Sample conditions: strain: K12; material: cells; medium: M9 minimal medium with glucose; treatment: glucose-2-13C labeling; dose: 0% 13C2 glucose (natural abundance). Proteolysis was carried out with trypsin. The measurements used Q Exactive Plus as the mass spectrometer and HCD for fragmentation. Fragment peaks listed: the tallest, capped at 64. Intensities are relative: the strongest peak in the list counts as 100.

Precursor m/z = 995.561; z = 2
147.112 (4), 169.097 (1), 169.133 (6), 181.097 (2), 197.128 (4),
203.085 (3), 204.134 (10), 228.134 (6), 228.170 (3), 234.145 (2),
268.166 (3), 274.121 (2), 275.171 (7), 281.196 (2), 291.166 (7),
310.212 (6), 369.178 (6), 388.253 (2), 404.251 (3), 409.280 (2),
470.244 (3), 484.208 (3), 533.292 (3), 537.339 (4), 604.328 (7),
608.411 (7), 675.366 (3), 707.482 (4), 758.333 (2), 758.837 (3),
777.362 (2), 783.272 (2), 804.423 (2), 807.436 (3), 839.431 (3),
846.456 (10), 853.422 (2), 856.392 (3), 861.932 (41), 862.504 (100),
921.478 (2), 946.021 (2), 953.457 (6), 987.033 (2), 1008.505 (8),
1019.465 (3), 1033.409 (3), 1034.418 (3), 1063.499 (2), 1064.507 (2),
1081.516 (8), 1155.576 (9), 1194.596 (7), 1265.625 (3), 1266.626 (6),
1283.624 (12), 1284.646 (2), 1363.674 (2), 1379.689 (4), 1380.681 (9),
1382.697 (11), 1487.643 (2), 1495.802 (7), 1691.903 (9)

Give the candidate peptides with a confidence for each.
#1 VKAPVIVQFSNGGASFIAGK: secure, 99%

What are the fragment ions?
1283.624 (y13), 1382.697 (y14), 846.456 (y17²⁺), 204.134 (y2), 1155.576 (y12), 1691.903 (y17), 1008.505 (y11), 275.171 (y3), 1495.802 (y15), 608.411 (b6), 310.212 (int(PVI)), 537.339 (int(PVIVQ)), 147.112 (y1), 707.482 (b7), 807.436 (y9), 228.170 (b2), 1265.625 (y13-H2O), 268.166 (int(APV)), 946.021 (y19²⁺), 409.280 (int(PVIV)), 388.253 (y4), 921.478 (y10), 281.196 (b3-H2O), 987.033 (precursor-NH3²⁺)

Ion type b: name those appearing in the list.
b2, b6 and b7.

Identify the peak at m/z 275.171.
The annotation at m/z 275.171 is y3, which stands for the last 3 residues (AGK), charge 1+.